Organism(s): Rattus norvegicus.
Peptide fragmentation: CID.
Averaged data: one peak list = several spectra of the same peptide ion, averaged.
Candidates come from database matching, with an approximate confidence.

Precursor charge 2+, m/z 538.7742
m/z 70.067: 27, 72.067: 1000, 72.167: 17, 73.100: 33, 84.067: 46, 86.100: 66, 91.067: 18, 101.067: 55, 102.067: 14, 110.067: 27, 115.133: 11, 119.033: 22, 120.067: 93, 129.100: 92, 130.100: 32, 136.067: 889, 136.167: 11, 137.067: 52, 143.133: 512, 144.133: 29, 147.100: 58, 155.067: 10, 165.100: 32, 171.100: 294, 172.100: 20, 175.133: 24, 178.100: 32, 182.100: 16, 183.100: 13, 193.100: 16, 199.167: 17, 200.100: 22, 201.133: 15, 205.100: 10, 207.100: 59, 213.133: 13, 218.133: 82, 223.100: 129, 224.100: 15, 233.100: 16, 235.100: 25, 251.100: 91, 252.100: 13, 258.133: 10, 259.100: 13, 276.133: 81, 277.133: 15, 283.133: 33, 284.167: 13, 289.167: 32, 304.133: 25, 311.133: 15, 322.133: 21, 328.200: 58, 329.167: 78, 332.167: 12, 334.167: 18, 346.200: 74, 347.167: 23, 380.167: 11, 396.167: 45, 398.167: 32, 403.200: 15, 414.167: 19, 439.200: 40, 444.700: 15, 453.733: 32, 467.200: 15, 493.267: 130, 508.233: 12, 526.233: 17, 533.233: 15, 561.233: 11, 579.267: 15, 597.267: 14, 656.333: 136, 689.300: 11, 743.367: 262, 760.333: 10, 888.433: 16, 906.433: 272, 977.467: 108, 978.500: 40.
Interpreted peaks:
mz,ion
346.20,y3 +QAK
493.27,y4 +F
656.33,y5 +Y
743.37,y6 +S
906.43,y7 +Y
453.73,y7^2
977.47,y8 +A
334.17,b3 +VAY
129.10,y1-H2O
328.20,y3-H2O
329.17,y3-NH3
888.43,y7-H2O
444.70,y7-H2O^2
403.20,b4-H2O
101.07,immonium Q
First choice: VAYSYFQAK
Certainty: 0.99
Calculated mass: 1075.5338 Da; Explained intensity: 23%; Bonds covered: 6 of 8; Source protein: Na(+)/H(+) exchange regulatory cofactor NHE-RF3 (Pdzk1, Q9JJ40); Location: 458-466; Order taken from the database: Q7-K9